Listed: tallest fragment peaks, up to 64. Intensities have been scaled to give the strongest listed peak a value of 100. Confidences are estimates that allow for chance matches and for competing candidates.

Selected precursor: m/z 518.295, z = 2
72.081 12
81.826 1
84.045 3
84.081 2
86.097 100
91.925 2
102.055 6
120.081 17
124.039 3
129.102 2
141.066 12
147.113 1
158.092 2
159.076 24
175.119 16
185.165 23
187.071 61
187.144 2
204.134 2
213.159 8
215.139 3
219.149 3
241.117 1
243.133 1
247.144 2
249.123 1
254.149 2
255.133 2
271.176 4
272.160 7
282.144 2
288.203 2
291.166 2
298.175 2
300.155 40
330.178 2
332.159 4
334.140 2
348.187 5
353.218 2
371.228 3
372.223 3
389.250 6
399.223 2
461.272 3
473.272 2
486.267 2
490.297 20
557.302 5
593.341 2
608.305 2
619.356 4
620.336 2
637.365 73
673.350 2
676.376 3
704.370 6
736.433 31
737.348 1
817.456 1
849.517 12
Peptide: GELVFTTLR
Confidence in the match: very high
Formula: C47H78N12O14; Theoretical neutral mass: 1034.5760 Da; Cleavages seen: 7 of 8; Precursor neutral mass: 1034.575 Da; Order taken from the database: G1-E2
Peak annotations: 175.119: y1 +R | 288.203: y2 +L | 389.250: y3 +T | 490.297: y4 +T | 637.365: y5 +F | 736.433: y6 +V | 849.517: y7 +L | 187.071: b2 +GE | 300.155: b3 +L | 399.223: b4 +V | 158.092: y1-NH3 | 271.176: y2-NH3 | 372.223: y3-NH3 | 473.272: y4-NH3 | 619.356: y5-H2O | 620.336: y5-NH3 | 282.144: b3-H2O | 159.076: a2 | 272.160: a3 | 371.228: a4 | 185.165: internal-LV-CO | 187.144: internal-TL-CO | 213.159: internal-LV | 215.139: internal-TL | 219.149: internal-VF-CO | 243.133: internal-EL | 247.144: internal-VF | 249.123: internal-FT | 461.272: internal-LVFT | 72.081: imm V | 84.045: imm E-H2O | 86.097: imm L/I | 102.055: imm E | 120.081: imm F

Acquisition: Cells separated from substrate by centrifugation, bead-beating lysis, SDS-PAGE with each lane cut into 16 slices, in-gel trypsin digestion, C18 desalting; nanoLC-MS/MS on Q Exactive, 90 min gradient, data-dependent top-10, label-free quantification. Sample details: organism: SEM1b microbial consortium (Ruminiclostridium thermocellum, Coprothermobacter proteolyticus, Methanothermobacter thermautotrophicus and others); material: cells from culture; medium: spruce cellulose medium; time: 18 h. The peptides come from proteins digested with trypsin. Instrument and fragmentation method: Q Exactive, HCD.